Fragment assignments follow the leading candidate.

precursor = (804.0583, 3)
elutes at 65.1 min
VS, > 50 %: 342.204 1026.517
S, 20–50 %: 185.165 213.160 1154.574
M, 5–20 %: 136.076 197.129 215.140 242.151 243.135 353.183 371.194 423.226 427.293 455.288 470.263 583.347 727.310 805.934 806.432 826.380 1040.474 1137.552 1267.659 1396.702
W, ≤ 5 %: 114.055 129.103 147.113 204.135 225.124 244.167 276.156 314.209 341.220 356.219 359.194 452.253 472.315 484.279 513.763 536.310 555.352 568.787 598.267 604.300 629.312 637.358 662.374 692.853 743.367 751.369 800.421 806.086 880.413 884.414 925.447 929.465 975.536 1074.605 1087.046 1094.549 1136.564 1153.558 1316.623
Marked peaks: 147.113 -> y1+ +K; 204.135 -> y2+ +G; 598.267 -> y5+ +C[+57.0215]YA; 727.310 -> y6+ +E; 826.380 -> y7+ +V; 925.447 -> y8+ +V; 1040.474 -> y9+ +D; 1153.558 -> y10+ +L; 1316.623 -> y11+ +Y; 359.194 -> b3+ +TKE; 884.414 -> b9+; 1094.549 -> b11+ +PL; 629.312 -> b12++ +Y; 743.367 -> b14++ +LD; 129.103 -> y1-H2O+; 136.076 -> immonium Y
Possible identities:
  TKEPGANGEPLYLDVVEC[+57.0215]YAGK (confidence 90%)
Modifications: carbamidomethylation on C18; Chemical formula: C106H164N26O36S; Share of listed intensity explained: 10%; Measured neutral mass: 2409.153 Da; Residues the ladder does not order: T1-E3, P4-E9, P10-L11, C18-A20
Probably mixed in: VLEIQPEYTIFEK (2+, m/z 804.93): 213.160 -> b2+; 276.156 -> y2+; 342.204 -> b3+; 423.226 -> y3+; 455.288 -> b4+; 536.310 -> y4+; 583.347 -> b5+; 637.358 -> y5+; 800.421 -> y6+; 929.465 -> y7+; 1026.517 -> y8+; 1154.574 -> y9+; 1267.659 -> y10+; 1396.702 -> y11+

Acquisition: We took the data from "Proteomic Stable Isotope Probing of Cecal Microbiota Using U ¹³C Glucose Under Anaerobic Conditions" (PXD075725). Conditions of this sample: organism: mouse cecal microbiota; treatment: 100% U-13C glucose labelling; medium: deoxygenated M9 medium with 0.3 g/L sodium thioglycolate; setting: anaerobic incubation. The proteins were cleaved with trypsin. Peptides were fragmented with HCD and the spectra were recorded on Orbitrap Fusion Lumos.